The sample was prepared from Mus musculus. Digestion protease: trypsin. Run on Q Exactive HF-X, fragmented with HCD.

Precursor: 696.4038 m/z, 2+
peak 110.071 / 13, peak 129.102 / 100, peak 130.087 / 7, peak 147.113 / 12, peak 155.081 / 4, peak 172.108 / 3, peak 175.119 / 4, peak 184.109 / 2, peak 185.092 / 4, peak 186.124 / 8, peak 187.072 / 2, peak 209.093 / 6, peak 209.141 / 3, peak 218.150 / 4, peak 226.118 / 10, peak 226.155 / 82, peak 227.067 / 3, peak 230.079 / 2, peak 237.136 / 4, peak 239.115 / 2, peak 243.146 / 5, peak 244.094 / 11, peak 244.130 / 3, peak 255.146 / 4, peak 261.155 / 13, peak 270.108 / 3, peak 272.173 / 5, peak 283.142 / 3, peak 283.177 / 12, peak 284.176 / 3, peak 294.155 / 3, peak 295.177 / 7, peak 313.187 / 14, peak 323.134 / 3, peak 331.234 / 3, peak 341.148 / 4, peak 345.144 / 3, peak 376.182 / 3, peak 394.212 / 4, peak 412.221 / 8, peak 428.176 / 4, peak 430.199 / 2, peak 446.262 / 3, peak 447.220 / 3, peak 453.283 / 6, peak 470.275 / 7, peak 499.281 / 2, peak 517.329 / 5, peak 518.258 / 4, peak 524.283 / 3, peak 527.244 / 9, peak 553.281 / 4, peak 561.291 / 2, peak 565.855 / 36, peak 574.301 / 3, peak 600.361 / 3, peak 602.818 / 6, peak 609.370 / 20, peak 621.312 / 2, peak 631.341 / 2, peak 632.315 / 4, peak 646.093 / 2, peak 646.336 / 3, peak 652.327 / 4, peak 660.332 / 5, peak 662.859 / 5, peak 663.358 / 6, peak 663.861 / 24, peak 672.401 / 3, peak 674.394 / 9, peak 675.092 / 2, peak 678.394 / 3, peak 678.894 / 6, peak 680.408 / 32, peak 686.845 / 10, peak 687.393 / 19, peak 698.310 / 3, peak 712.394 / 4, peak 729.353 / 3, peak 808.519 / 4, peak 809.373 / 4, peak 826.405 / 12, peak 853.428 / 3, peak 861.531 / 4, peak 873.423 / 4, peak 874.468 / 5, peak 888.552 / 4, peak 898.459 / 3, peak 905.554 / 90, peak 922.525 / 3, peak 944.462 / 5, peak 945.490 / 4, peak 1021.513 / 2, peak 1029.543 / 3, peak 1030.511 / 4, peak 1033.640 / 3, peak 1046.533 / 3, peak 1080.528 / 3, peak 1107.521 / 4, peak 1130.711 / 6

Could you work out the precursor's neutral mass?
From (m/z − 1.00728) × 2 we get 1390.793 Da.

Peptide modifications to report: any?
No modification to report.

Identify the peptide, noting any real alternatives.
SSSPKPKPLPTPR
Match confidence: 99%

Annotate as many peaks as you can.
y1 (175.119), y2 (272.173), y4 (470.275), y6 (680.408), y7 (808.519), y8 (905.554), y8^2+ (453.283), y9 (1033.640), y9^2+ (517.329), y10 (1130.711), y10^2+ (565.855), y11^2+ (609.370), b7 (712.394), b9 (922.525), y2-NH3 (255.146), y11-H2O^2+ (600.361), b3-H2O (244.094), b4-H2O (341.148), p-H2O^2+ (687.393), SPK-H2O internal (295.177), SPK internal (313.187)